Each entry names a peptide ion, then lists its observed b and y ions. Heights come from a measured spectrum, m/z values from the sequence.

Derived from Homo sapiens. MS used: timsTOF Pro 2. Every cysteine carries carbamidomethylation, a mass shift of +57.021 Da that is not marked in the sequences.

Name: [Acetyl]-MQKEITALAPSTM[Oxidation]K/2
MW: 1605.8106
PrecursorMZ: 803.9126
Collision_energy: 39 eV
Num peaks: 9
294.148 137 y2
579.281 999 y5
650.318 375 y6
763.402 262 y7
834.439 262 y8
935.487 300 y9
1048.571 450 y10
1177.613 387 y11
1433.767 599 y13

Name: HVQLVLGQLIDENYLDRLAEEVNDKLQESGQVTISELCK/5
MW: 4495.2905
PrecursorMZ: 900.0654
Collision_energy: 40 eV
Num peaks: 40
307.143 351 y2
345.719 957 b6^2
365.193 436 b3
374.229 617 b7^2
420.228 266 y3
438.259 117 b8^2
478.277 372 b4
494.801 500 b9^2
549.270 436 y4
551.343 457 b10^2
577.346 659 b5
636.302 510 y5
690.430 149 b6
730.399 117 b13^2
747.451 393 b7
749.386 117 y6
811.930 478 b14^2
850.434 999 y7
860.451 659 y15^2
875.510 542 b8
925.986 298 b16^2
949.502 223 y8
974.986 106 y17^2
988.594 584 b9
1060.579 234 b18^2
1077.561 330 y9
1096.097 244 b19^2
1101.678 436 b10
1134.582 489 y10
1153.563 468 y20^2
1160.618 117 b20^2
1216.705 244 b11
1221.614 276 y11
1331.695 234 b23^2
1345.747 223 b12
1381.187 234 y24^2
1437.729 128 y25^2
1576.282 287 y27^2
1591.800 266 y14
1638.349 393 b28^2

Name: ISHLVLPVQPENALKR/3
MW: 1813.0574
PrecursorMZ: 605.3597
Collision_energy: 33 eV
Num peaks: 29
244.171 619 y4^2
303.214 218 y2
332.213 295 b6^2
338.182 239 b3
380.739 380 b7^2
414.240 302 y7^2
416.298 84 y3
451.266 471 b4
487.335 317 y4
494.303 70 b9^2
527.804 310 y9^2
550.335 450 b5
576.330 295 y10^2
601.378 380 y5
607.351 246 b11^2
632.872 70 y11^2
663.419 999 b6
664.372 267 b12^2
730.421 401 y6
738.948 70 y13^2
760.472 401 b7
827.473 781 y7
859.540 190 b8
955.532 197 y8
987.599 70 b9
1054.600 70 y9
1151.653 239 y10
1213.694 70 b11
1264.737 169 y11

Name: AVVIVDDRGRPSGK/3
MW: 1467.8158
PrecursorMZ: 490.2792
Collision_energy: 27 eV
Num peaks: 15
270.181 27 b3
291.166 62 y3
379.225 155 y7^2
388.219 43 y4
436.738 367 y8^2
494.252 82 y9^2
543.786 626 y10^2
544.320 37 y5
600.328 765 y11^2
601.342 166 y6
649.862 999 y12^2
699.397 176 y13^2
757.443 36 y7
987.497 25 y9
1086.565 20 y10

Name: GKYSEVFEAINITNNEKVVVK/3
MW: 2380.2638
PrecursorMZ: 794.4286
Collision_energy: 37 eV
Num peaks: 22
345.250 304 y3
349.187 145 b3
436.219 203 b4
470.724 666 b8^2
562.785 145 b10^2
565.262 782 b5
572.413 594 y5
619.806 478 b11^2
664.330 333 b6
685.904 579 y12^2
811.398 290 b7
859.478 753 y15^2
909.012 594 y16^2
929.541 333 y8
940.441 999 b8
973.533 159 y17^2
1011.478 362 b9
1017.049 637 y18^2
1030.589 145 y9
1068.552 550 b19^2
1098.581 449 y19^2
1143.673 333 y10

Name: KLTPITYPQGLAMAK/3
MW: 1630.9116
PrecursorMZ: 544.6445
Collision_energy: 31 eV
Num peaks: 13
242.186 301 b2
343.234 269 b3
349.190 387 y3
420.228 279 y4
440.287 784 b4
533.312 763 y5
540.281 215 y10^2
553.371 247 b5
590.333 655 y6
654.419 290 b6
718.392 236 y7
815.444 999 y8
817.482 311 b7